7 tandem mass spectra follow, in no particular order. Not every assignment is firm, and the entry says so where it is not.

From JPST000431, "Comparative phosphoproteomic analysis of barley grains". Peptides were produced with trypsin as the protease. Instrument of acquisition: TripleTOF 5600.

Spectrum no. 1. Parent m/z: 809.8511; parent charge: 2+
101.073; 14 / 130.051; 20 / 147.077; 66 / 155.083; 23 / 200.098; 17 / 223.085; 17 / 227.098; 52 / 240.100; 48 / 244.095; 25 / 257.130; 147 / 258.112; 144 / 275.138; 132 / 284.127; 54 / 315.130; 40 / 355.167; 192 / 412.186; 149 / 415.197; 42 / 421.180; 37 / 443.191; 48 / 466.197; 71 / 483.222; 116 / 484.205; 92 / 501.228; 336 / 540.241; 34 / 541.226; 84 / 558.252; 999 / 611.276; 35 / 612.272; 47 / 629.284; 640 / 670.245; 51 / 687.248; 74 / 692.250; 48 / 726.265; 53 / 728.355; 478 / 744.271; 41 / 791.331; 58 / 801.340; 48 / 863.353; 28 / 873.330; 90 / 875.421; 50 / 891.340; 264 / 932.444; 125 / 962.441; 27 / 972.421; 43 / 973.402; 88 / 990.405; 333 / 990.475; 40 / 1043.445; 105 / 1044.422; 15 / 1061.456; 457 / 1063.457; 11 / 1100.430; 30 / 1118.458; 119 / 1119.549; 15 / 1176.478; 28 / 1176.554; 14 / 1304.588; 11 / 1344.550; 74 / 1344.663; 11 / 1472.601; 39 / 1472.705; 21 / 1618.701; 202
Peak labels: y1-NH3 at 130.051; y1 at 147.077; y2-NH3 at 258.112; y2 at 275.138; b3 at 315.130; b4 at 443.191; y4-H2O at 483.222; y4-NH3 at 484.205; y4 at 501.228; y5-H2O at 540.241; y5-NH3 at 541.226; y5 at 558.252; y6-H2O at 611.276; y6-NH3 at 612.272; y6 at 629.284; b6-NH3 at 670.245; b6 at 687.248; b7-H2O at 726.265; y7 at 728.355; b7 at 744.271; precursor-NH3 2+ at 801.340; a8 at 863.353; b8-H2O at 873.330; y8 at 875.421; b8 at 891.340; y9 at 932.444; b9-H2O at 972.421; b9-NH3 at 973.402; b9 at 990.405; b10-H2O at 1043.445; b10-NH3 at 1044.422; b10 at 1061.456; b11 at 1118.458; y12 at 1304.588; b13 at 1344.550; b14 at 1472.601
Candidate sequences:
1. AQDQDEGFVAGPEQQ (prob. 99%)
Modifications: none
Monoisotopic mass: 1617.6907 Da
Precursor mass error: -1.9 ppm
Cleavages seen: 10 of 14
Peptide ends: one end was not made by the enzyme
Order not shown by the fragments: A1-D3, D5-E6, P12-E13

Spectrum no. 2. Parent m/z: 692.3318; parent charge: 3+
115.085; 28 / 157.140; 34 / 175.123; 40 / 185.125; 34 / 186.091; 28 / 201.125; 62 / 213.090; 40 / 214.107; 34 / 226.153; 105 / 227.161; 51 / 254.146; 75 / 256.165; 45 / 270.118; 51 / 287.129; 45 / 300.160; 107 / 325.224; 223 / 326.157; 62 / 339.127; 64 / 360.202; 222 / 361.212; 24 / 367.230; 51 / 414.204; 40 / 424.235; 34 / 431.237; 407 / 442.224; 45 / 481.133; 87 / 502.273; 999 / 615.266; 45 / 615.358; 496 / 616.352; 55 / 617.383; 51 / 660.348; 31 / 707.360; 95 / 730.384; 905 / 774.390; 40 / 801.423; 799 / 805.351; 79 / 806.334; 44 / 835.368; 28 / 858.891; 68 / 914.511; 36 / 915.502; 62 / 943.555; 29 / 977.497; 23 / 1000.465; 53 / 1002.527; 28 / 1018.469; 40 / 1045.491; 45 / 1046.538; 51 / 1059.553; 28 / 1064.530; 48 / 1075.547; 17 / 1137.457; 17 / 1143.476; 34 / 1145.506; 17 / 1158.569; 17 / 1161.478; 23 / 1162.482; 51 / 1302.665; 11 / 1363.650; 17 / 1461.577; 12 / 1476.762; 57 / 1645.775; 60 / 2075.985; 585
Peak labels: SL internal at 201.125; b2 at 226.153; LAA internal at 256.165; b3 at 325.224; y3 at 360.202; y4 at 431.237; PS(+79.97)TD internal at 481.133; y5 at 502.273; y6 at 615.358; y7 at 730.384; y8 at 801.423; b7 at 805.351; y9 at 914.511; b11-H2O at 1143.476; b11 at 1161.478
Candidate sequences:
1. PKVPS(+79.97)TDPDGSLADLAAGQR (prob. 70%)
2. PKVPST(+79.97)DPDGSLADLAAGQR (prob. 30%)
Localization is not certain.

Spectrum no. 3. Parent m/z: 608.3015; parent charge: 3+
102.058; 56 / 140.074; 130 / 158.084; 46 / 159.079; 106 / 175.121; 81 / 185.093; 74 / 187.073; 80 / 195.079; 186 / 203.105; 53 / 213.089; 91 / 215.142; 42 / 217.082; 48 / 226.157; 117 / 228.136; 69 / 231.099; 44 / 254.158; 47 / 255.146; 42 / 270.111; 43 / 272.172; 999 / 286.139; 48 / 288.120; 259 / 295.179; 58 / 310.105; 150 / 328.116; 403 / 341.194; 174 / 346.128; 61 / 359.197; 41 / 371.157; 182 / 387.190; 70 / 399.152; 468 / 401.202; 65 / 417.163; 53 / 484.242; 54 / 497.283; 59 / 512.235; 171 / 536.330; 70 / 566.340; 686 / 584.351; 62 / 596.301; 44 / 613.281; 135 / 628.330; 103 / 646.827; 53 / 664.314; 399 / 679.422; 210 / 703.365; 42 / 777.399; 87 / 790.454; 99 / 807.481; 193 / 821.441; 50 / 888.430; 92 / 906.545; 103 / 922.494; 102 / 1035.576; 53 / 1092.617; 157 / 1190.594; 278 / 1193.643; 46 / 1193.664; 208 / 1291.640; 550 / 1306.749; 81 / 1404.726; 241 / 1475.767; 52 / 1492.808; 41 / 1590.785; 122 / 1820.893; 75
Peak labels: y1 at 175.121; DA internal at 187.073; a2 at 203.105; b2-H2O at 213.089; TD internal at 217.082; PK internal at 226.157; VQ internal at 228.136; b2 at 231.099; y2-NH3 at 255.146; TDA-H2O internal at 270.111; y2 at 272.172; GEV internal at 286.139; TDA internal at 288.120; b3-H2O at 328.116; y3-H3PO4 at 341.194; b3 at 346.128; TGEV internal at 387.190; b4-H2O at 399.152; TDAL internal at 401.202; b4 at 417.163; b5-H2O at 512.235; y5-H3PO4 at 566.340; b6-H2O at 613.281; y5 at 664.314; y6-H3PO4 at 679.422; y6 at 777.399; y7-H3PO4 at 807.481; y7-NH3 at 888.430; y8-H3PO4 at 906.545; y10-H3PO4 at 1092.617; y10 at 1190.594; y11-H3PO4 at 1193.664; y11 at 1291.640; y12-H3PO4 at 1306.749; y12 at 1404.726; y13 at 1475.767; y14-H3PO4 at 1492.808; y14 at 1590.785; precursor at 1820.893
Candidate sequences:
1. ETDALTGEVQLPKS(+79.97)PR as its M+2 isotope (prob. 95%)
Modifications: phosphorylation on S14
Monoisotopic mass: 1819.8717 Da
Cleavages seen: 9 of 15
Order not shown by the fragments: E1-T2, G7-Q10, P12-S14

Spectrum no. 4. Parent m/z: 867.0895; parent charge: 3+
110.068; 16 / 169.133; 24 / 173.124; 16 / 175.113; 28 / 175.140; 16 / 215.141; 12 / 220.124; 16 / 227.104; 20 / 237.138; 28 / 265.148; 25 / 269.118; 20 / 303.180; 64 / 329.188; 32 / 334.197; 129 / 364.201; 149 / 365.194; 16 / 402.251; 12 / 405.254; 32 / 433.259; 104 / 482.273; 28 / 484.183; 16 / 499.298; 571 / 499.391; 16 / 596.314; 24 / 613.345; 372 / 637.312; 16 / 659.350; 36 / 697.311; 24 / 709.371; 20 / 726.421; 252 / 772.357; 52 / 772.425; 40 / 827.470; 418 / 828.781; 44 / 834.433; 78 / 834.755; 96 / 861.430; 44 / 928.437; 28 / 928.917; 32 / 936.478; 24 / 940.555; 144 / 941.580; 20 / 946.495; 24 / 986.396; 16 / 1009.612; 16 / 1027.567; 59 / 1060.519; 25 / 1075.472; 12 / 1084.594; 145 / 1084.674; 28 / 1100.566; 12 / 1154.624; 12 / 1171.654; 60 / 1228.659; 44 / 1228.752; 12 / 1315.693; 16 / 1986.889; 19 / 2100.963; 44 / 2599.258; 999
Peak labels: imm(H) at 110.068; a2 at 169.133; PE internal at 227.104; y2 at 303.180; y3 at 402.251; b4 at 433.259; y4-NH3 at 482.273; y4 at 499.298; y5-NH3 at 596.314; y5 at 613.345; b14-H3PO4 2+ at 637.312; b6 at 659.350; y6 at 726.421; b7 at 772.425; y7 at 827.470; precursor-H3PO4 3+ at 834.433; y8 at 940.555; b9 at 946.495; y22-NH3 2+ at 1075.472; y10 at 1084.594; y11-NH3 at 1154.624; y11 at 1171.654; y12 at 1228.659; y13 at 1315.693; b21 at 1986.889; b22 at 2100.963; precursor at 2599.258
Candidate sequences:
1. PVHVPELSSGGS(+79.97)GSGSGSLTLNPVQR (prob. 80%)
2. PVHVPELS(+79.97)SGGSGSGSGSLTLNPVQR (prob. 5%)
3. PVHVPELSS(+79.97)GGSGSGSGSLTLNPVQR (prob. 5%)
Localization is not certain.

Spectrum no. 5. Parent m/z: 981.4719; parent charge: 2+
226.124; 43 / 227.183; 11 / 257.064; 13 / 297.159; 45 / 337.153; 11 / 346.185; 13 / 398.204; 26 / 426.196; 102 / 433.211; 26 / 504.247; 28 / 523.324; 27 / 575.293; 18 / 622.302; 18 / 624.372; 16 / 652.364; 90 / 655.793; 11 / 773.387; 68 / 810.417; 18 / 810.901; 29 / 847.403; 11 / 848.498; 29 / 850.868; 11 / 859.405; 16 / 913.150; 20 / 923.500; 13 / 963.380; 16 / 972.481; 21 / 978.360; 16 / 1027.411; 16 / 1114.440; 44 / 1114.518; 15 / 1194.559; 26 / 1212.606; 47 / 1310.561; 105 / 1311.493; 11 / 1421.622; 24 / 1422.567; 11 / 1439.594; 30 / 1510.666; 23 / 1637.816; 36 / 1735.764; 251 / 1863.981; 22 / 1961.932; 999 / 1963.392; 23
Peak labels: y3 at 346.185; PQAE internal at 426.196; y4 at 433.211; y5 at 504.247; b5 at 523.324; y6 at 575.293; a6 at 624.372; b6 at 652.364; y13 2+ at 655.793; y8 at 773.387; b8 at 848.498; precursor-H2O 2+ at 972.481; y10 at 1027.411; y11 at 1114.440; y13-H3PO4 at 1212.606; y13 at 1310.561; y14-H2O at 1421.622; y14-NH3 at 1422.567; y14 at 1439.594; y15 at 1510.666; y17-H3PO4 at 1637.816; y17 at 1735.764; precursor at 1961.932
Candidate sequences:
1. ILPQAEPVSSS(+79.97)PTAASGNR (prob. 75%)
2. ILPQAEPVSS(+79.97)SPTAASGNR (prob. 20%)
Localization is not certain.

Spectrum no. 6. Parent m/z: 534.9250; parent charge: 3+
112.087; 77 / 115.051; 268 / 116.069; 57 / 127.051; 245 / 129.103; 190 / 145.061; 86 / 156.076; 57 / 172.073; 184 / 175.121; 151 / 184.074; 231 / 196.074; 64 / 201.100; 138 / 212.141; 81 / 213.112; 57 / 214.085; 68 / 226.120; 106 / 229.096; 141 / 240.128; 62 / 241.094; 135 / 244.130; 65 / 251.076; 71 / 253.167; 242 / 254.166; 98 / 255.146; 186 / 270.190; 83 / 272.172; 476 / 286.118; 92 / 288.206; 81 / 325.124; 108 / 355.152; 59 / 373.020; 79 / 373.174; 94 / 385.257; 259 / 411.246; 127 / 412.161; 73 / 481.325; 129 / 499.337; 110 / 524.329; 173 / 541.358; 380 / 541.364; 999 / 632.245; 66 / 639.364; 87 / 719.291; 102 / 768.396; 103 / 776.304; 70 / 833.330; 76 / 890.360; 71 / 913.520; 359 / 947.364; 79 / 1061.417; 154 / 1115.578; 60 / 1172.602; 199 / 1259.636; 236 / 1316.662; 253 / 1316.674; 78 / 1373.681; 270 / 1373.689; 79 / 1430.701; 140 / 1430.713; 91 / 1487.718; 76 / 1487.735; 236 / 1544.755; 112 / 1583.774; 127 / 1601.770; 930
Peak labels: no assignments
Candidate sequences: no reliable match

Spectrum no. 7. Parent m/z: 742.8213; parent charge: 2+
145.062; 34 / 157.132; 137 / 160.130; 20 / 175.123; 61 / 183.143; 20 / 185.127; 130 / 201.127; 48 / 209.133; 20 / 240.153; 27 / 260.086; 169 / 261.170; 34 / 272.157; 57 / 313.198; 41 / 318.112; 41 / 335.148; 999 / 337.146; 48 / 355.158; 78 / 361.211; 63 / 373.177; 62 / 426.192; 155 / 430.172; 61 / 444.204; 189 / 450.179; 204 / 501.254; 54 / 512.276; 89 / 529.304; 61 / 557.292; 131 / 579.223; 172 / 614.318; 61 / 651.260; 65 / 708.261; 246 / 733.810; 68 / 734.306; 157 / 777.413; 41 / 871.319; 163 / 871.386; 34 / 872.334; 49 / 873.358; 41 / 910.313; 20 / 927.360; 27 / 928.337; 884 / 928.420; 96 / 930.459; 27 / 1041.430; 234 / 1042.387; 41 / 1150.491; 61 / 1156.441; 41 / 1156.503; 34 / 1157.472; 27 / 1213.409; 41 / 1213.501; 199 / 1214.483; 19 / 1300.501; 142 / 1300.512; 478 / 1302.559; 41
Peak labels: SG internal at 145.062; a2 at 157.132; b2 at 185.127; SGD internal at 260.086; b3 at 272.157; y2 at 335.148; b5-H2O at 426.192; b5 at 444.204; y3 at 450.179; b6 at 557.292; y4 at 579.223; b7 at 614.318; y5 at 708.261; precursor-H2O 2+ at 733.810; precursor-NH3 2+ at 734.306; y6 at 871.319; y7 at 928.337; y8 at 1041.430; b11 at 1150.491; y9 at 1156.441; y10 at 1213.501; y11 at 1300.512
Candidate sequences:
1. ALSGDLGYEEN(+0.98)C(+57.02)R (prob. 99%)
Modifications: deamidation on N11 and carbamidomethylation on C12
Monoisotopic mass: 1483.6249 Da
Precursor mass error: +2.1 ppm
Cleavages seen: 10 of 12
Order not shown by the fragments: A1-L2, C12-R13